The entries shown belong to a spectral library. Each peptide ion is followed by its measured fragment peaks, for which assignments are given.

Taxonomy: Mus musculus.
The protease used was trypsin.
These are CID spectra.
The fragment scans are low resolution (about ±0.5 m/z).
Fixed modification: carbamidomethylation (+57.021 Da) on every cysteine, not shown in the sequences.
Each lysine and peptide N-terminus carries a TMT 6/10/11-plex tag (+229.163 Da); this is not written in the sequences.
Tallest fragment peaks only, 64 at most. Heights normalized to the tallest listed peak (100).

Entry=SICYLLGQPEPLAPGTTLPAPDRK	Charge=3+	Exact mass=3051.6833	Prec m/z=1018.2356
m/z;norm. int.;Annotation
456.76;7;y6++
513.38;4;y7++
532.27;6;y2
590.18;4;b3
691.61;50;y11++ or y18+++
726.90;7;y12++
727.53;4;
744.34;4;y4
745.14;4;
753.15;9;b4
822.86;4;y14-H2O++
832.07;68;y14++
833.10;6;
866.22;24;b5
867.20;9;b5 isotope
897.65;5;
912.38;22;y6
913.58;7;y6 isotope
936.31;6;
945.25;100;y16++
965.86;7;
978.50;4;
979.44;34;b6
980.44;7;b6 isotope
982.28;5;
983.32;32;
992.11;8;
993.20;3;
997.09;5;
997.82;9;
999.98;4;y17-H2O++
1000.93;13;
1003.86;6;
1006.56;7;
1009.29;5;
1025.46;3;y7
1036.32;6;b7
1037.66;36;y18++
1053.34;4;
1054.28;5;
1094.27;16;y19++
1126.93;4;
1136.64;3;
1150.88;5;
1164.41;49;b8
1165.57;40;b8 isotope
1232.74;5;
1312.31;7;y22++
1364.70;6;
1381.62;29;y11
1382.76;33;
1390.53;18;b10
1391.55;15;b10 isotope
1392.66;4;
1448.19;7;
1449.04;10;
1450.12;10;
1452.64;4;y12
1662.73;7;y14
1663.80;6;y14 isotope
1671.69;12;b13
1672.61;14;b13 isotope
1673.52;4;
1889.81;4;
Reliability: confident, 99%

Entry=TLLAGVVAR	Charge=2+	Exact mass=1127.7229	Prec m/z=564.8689
m/z;norm. int.;Annotation
175.19;10;y1
229.21;7;y2-NH3
230.28;22;
303.21;7;a1
328.23;12;
331.27;23;b1
376.29;17;
392.83;12;
426.22;6;
444.27;24;b2 or y4
445.22;8;
451.74;10;
463.30;10;
481.77;6;
482.57;13;
490.15;6;
501.28;16;y5
502.07;6;
508.96;7;
529.93;34;
531.92;7;
534.89;14;
538.85;11;
542.87;39;
543.90;45;
544.83;8;
545.58;11;
546.60;18;
549.84;23;
552.68;16;
553.64;16;
556.06;100;precursor-H2O++
557.42;22;b3
558.74;39;
560.08;9;
570.47;6;
572.37;22;y6
591.82;7;
599.44;6;
625.48;7;
626.68;10;
627.65;8;
628.27;28;b4
656.84;6;
679.78;11;
682.49;8;
685.33;58;y7
701.01;7;
715.58;7;
723.77;13;
756.48;10;a6
767.86;9;
773.04;7;
784.48;59;b6
798.46;42;y8
883.46;39;b7
884.63;12;b7 isotope
899.45;23;
954.56;41;b8
970.53;14;
971.51;26;
972.50;8;
973.42;29;
974.65;23;
Reliability: confident, 99%

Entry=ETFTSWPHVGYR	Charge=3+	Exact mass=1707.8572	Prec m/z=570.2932
m/z;norm. int.;Annotation
235.22;13;
316.25;17;y5++
321.35;6;
364.93;100;y6++
376.34;10;
380.21;4;
395.22;22;y3
396.12;4;y3 isotope
433.40;10;
434.27;5;
449.10;5;
457.97;14;y7++
460.33;4;b2
473.58;5;
482.23;5;
491.31;9;b6++
492.07;4;
494.30;32;y4
495.28;4;y4 isotope
501.69;5;
521.52;9;
535.35;15;
537.87;8;
543.34;4;
544.06;12;
544.66;4;
546.27;5;
548.03;10;
549.58;13;
553.17;6;
554.02;4;
554.82;4;
555.94;11;
558.64;15;
559.39;6;
561.59;38;
564.53;35;precursor-H2O+++
581.66;7;
582.55;5;
604.18;5;
607.25;5;b3
608.49;28;b8++
624.44;4;
631.32;21;y5
632.32;7;y5 isotope
638.96;4;
643.90;5;
658.08;18;b9++
686.72;5;
690.20;5;
708.27;17;b4
709.35;5;b4 isotope
728.32;96;y6
729.30;34;y6 isotope
768.53;7;
776.52;7;
777.49;36;b5-H2O
778.48;9;b5-H2O isotope
795.30;52;b5
796.37;20;b5 isotope
963.38;9;b6-H2O
964.43;6;b6-H2O isotope
981.36;22;b6
982.37;18;
Reliability: confident, 99%

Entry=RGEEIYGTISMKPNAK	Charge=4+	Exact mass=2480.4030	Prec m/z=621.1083
m/z;norm. int.;Annotation
230.15;5;
286.65;4;
329.74;5;
337.25;9;
351.19;14;b4++
376.08;8;y1
407.69;15;b5++
415.29;6;a2
489.25;21;b6++
490.08;6;
505.20;4;
508.33;9;y5++
509.08;7;
517.48;9;
518.22;5;
545.96;8;
553.99;4;
559.10;8;
561.02;5;
563.01;4;
568.24;27;b8++
573.44;16;
574.36;5;
576.14;7;
581.32;5;
586.37;5;
588.89;4;
593.03;7;
594.62;6;
599.70;42;
600.96;4;
602.37;8;
603.08;8;
604.61;4;
605.61;6;
607.96;5;
608.59;100;b12+++
609.82;9;
610.81;8;
612.20;16;
614.66;5;
615.38;5;
616.71;90;precursor-H2O++++
625.09;4;b9++
658.19;41;y4
659.22;11;y4 isotope
668.17;7;
673.63;15;
674.26;7;
715.69;5;
724.53;16;y9++
733.61;5;
751.15;6;
752.69;23;
753.36;13;y10++
769.46;10;
775.15;23;
776.19;42;
797.27;4;
827.26;5;
833.49;5;
834.46;21;y11++
890.99;13;y12++
912.48;9;b12++
Reliability: confident, 99%